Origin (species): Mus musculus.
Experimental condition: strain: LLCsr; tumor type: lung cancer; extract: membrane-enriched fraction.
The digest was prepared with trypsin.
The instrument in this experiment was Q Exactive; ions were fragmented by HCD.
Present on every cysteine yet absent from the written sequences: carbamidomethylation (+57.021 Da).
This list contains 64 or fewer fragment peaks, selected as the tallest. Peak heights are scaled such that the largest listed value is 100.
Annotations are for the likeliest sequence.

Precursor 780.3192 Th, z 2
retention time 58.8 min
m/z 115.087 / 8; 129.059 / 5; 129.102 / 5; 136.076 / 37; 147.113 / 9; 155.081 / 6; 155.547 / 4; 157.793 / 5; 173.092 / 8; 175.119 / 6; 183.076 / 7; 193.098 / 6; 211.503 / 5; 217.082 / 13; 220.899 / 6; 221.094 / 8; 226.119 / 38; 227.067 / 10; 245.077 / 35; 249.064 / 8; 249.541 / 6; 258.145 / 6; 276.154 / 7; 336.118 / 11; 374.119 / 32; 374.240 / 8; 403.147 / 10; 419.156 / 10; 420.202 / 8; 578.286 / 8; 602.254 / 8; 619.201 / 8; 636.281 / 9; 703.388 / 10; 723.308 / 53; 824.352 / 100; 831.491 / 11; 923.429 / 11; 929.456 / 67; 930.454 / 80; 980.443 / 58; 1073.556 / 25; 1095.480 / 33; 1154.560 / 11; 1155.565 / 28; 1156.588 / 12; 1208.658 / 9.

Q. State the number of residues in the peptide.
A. It contains 14 residues.

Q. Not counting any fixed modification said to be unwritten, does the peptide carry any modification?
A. No, none.

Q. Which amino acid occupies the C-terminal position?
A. Arginine (R)

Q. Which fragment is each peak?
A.
mz,ion
824.352,y7
980.443,y9
723.308,y6
136.076,immonium Y
245.077,b2
1095.480,y10
217.082,a2
923.429,y8
336.118,internal DGY
227.067,b2-18
636.281,y5
619.201,b6-18
420.202,y3
258.145,internal GVT
175.119,y1

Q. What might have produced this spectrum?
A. EDGYDGVTSTDNMR
How sure: 0.99
Not ruled out: none
Likely also present: EASDPQPEDVDGGLK, charge 2, m/z 778.86; its peaks: y1 147.113, y4 374.240, b4 403.147, y9 929.456, y11 1154.560